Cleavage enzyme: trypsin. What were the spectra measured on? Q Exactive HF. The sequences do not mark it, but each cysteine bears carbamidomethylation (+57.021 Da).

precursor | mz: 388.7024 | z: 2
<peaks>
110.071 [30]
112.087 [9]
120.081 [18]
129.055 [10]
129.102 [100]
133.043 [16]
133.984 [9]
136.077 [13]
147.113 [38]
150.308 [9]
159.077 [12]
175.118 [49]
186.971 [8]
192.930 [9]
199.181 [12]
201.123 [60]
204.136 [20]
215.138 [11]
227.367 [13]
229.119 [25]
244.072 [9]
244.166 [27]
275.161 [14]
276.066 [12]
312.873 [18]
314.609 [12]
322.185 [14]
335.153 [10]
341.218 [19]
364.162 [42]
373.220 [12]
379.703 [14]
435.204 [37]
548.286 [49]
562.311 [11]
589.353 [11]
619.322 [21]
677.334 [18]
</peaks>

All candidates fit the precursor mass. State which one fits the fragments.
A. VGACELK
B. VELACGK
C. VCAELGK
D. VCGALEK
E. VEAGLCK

Choice B (VELACGK).

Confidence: 99%
Assignments: 129.10 = y1-H2O | 133.04 = C(cam) immonium | 147.11 = y1 | 201.12 = a2 | 204.14 = y2 | 229.12 = b2 | 364.16 = y3 | 379.70 = p-H2O++ | 435.20 = y4 | 548.29 = y5 | 677.33 = y6